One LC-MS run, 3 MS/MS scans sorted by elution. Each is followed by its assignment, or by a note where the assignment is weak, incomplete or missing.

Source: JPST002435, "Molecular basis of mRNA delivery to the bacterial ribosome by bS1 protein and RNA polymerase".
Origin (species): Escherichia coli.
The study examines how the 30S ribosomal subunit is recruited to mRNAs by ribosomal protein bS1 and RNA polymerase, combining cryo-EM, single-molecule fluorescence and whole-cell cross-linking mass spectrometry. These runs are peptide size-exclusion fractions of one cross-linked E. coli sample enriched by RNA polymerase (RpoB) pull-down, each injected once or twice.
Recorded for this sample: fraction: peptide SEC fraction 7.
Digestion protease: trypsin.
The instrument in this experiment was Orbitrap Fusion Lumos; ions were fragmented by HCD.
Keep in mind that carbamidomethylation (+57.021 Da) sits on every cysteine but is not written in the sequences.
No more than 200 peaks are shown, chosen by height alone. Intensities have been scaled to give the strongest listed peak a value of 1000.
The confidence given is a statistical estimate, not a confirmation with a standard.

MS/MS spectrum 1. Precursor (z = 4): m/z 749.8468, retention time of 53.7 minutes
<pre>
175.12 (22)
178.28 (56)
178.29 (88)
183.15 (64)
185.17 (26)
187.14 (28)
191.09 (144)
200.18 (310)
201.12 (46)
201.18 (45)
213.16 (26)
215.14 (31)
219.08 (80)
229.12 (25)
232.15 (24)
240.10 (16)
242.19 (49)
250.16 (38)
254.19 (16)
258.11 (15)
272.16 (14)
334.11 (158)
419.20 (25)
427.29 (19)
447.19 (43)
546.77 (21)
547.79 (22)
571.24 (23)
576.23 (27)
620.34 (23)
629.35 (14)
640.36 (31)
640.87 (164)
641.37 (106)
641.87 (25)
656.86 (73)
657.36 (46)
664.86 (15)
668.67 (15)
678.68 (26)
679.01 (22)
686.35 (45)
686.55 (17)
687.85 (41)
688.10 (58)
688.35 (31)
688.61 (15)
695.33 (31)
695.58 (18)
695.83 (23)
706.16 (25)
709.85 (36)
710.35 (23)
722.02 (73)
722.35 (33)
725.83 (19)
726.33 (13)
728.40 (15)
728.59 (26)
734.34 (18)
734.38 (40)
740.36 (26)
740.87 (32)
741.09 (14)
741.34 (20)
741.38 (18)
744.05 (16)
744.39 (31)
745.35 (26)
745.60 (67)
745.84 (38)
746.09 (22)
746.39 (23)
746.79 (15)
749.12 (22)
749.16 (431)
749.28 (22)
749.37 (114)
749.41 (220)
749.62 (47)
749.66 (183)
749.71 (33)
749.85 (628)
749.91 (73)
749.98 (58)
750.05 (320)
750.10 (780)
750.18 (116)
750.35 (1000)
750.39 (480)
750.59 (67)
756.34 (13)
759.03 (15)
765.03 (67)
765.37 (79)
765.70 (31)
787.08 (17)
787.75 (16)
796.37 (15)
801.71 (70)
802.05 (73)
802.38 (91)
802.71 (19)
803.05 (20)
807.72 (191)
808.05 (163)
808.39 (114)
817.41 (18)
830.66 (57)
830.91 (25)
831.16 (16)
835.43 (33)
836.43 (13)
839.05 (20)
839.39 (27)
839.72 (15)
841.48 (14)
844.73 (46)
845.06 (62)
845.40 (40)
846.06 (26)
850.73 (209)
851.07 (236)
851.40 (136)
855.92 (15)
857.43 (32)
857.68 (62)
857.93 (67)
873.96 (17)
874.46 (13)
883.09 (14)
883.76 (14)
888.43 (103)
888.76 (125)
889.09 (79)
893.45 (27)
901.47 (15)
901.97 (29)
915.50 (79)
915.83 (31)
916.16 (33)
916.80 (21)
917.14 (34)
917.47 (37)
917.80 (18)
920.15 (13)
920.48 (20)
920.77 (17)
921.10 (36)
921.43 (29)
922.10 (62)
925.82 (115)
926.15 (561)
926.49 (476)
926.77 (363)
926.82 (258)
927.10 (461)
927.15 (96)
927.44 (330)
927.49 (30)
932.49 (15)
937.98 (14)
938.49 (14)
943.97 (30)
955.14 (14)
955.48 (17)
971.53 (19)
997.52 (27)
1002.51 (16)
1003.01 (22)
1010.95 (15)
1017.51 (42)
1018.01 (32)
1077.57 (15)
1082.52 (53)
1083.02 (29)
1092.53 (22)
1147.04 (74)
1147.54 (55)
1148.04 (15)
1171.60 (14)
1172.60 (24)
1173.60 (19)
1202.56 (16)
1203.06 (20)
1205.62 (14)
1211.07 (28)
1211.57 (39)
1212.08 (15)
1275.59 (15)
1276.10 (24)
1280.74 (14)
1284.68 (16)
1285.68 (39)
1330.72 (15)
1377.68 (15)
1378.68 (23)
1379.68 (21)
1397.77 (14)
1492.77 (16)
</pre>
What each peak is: [(175.12, "y1"), (191.09, "a2"), (219.08, "b2"), (334.11, "b3"), (419.20, "a4"), (447.19, "b4"), (546.77, "y9^2"), (576.23, "b5"), (620.34, "y5"), (668.67, "y16^3"), (695.33, "y22^4"), (695.58, "y22^4+i"), (695.83, "y22^4+2i"), (722.02, "y17^3"), (722.35, "y17^3+i"), (734.38, "y6"), (745.35, "parent-H2O^4"), (745.60, "parent-NH3^4"), (745.84, "parent-NH3^4+i"), (746.09, "parent-NH3^4+2i"), (749.85, "parent^4"), (765.03, "y18^3"), (765.37, "y18^3+i"), (765.70, "y18^3+2i"), (807.72, "y19^3"), (808.05, "y19^3+i"), (808.39, "y19^3+2i"), (817.41, "y13^2"), (835.43, "y7"), (836.43, "y7+i"), (850.73, "y20^3"), (851.07, "y20^3+i"), (851.40, "y20^3+2i"), (873.96, "y14^2"), (874.46, "y14^2+i"), (888.43, "y21^3"), (888.76, "y21^3+i"), (889.09, "y21^3+2i"), (926.77, "y22^3"), (927.10, "y22^3+i"), (927.44, "y22^3+2i"), (937.98, "y15^2"), (938.49, "y15^2+i"), (1002.51, "y16^2"), (1003.01, "y16^2+i"), (1082.52, "y17^2"), (1083.02, "y17^2+i"), (1092.53, "y9"), (1147.04, "y18^2"), (1147.54, "y18^2+i"), (1148.04, "y18^2+2i"), (1202.56, "y19-NH3^2"), (1203.06, "y19-NH3^2+i"), (1205.62, "y10"), (1211.07, "y19^2"), (1211.57, "y19^2+i"), (1212.08, "y19^2+2i"), (1275.59, "y20^2"), (1276.10, "y20^2+i")]
Candidates:
  SMDLEQECEQLRE(+14.02)ELNE(+14.02)TNSETKR (0.35)
  SMDLEQECEQLREE(+14.02)LNE(+14.02)TNSETKR (0.35)
  SMDLEQECEQLR(+14.02)EELNE(+14.02)TNSETKR (0.15)

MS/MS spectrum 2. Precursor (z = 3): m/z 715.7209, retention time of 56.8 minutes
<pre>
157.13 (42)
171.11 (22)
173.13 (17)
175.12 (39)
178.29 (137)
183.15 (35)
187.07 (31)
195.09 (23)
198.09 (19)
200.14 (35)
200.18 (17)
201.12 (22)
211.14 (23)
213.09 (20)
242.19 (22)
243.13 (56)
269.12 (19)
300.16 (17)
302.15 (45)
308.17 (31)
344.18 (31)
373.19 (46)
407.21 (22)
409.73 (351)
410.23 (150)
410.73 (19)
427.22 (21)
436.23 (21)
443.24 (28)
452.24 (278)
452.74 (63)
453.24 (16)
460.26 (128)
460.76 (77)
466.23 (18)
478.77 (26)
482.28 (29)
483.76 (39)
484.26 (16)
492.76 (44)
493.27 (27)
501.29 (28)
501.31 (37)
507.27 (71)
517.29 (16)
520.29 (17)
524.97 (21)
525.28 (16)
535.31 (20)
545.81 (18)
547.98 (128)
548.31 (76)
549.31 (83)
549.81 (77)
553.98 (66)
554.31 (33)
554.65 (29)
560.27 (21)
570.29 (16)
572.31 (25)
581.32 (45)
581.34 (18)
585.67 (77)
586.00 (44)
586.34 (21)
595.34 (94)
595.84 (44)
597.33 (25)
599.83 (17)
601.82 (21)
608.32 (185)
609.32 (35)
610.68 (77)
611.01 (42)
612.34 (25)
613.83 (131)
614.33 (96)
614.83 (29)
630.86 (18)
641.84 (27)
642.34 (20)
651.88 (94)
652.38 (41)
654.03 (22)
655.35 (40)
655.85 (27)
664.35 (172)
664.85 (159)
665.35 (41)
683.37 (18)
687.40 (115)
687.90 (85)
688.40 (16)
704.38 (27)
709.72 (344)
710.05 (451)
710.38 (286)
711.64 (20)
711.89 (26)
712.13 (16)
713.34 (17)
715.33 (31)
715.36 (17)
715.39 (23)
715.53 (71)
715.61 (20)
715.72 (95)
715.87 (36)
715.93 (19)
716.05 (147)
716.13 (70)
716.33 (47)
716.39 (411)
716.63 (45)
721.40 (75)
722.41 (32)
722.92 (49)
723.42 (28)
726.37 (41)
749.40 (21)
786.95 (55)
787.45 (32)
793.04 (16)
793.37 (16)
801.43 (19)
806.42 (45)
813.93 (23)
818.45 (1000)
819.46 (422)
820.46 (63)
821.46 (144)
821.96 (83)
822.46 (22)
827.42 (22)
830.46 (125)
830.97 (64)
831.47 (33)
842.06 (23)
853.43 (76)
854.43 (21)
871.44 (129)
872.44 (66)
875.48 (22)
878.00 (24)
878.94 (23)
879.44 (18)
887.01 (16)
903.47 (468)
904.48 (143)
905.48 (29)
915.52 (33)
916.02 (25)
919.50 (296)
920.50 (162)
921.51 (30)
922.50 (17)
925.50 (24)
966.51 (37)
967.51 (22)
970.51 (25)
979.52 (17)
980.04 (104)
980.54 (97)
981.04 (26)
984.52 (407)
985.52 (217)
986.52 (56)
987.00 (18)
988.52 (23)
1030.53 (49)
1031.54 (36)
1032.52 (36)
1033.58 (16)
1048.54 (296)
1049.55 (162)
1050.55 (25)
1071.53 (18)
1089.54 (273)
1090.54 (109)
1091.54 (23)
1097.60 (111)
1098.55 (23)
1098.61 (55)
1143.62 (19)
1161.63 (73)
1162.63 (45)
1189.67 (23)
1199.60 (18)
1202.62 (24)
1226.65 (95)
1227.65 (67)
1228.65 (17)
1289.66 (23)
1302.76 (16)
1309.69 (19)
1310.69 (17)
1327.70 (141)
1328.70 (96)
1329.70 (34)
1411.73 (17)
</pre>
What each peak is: none made
Candidates: none found

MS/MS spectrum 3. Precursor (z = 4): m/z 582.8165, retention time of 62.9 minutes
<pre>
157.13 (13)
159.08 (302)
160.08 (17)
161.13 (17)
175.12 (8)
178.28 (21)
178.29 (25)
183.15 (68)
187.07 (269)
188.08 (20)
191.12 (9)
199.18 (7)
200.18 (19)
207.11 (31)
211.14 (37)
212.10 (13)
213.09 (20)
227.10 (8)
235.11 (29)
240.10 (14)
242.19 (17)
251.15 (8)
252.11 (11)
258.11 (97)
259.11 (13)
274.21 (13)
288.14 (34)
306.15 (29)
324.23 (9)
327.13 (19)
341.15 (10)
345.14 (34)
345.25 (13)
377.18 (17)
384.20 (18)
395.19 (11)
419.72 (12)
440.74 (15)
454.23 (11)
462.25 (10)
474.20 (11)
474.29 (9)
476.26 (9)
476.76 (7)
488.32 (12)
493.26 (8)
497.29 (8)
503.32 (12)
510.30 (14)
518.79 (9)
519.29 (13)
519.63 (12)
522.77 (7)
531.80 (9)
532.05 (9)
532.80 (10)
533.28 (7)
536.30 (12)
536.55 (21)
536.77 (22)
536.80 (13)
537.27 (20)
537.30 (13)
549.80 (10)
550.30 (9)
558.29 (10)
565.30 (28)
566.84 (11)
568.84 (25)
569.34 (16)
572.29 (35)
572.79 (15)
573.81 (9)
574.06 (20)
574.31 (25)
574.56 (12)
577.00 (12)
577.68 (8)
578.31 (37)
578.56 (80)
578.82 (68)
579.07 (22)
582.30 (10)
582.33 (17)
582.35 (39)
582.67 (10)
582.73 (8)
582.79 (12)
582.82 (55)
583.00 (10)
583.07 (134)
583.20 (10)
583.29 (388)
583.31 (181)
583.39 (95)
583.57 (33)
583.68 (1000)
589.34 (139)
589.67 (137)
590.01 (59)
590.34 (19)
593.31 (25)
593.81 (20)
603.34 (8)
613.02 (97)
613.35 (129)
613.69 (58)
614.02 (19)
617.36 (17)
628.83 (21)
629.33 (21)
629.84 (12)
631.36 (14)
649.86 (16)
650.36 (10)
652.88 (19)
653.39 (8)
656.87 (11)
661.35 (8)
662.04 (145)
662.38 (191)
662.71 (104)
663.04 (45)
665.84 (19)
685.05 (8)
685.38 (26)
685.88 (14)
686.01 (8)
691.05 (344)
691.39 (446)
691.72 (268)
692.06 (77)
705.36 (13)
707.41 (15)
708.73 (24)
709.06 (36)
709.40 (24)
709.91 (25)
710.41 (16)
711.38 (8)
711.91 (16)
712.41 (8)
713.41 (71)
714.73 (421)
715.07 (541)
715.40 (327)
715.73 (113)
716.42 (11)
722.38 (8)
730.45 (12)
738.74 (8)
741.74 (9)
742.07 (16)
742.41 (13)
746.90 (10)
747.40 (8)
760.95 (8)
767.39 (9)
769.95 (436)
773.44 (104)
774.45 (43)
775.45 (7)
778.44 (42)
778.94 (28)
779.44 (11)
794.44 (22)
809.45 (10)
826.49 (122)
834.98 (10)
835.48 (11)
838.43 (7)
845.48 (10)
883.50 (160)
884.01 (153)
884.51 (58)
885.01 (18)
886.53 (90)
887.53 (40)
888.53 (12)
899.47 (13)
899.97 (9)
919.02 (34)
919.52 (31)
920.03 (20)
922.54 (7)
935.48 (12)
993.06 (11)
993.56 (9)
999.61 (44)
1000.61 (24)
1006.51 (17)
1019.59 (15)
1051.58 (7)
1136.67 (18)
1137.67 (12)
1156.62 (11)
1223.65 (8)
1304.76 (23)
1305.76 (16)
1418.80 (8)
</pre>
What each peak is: none made
Candidates: no peptide assigned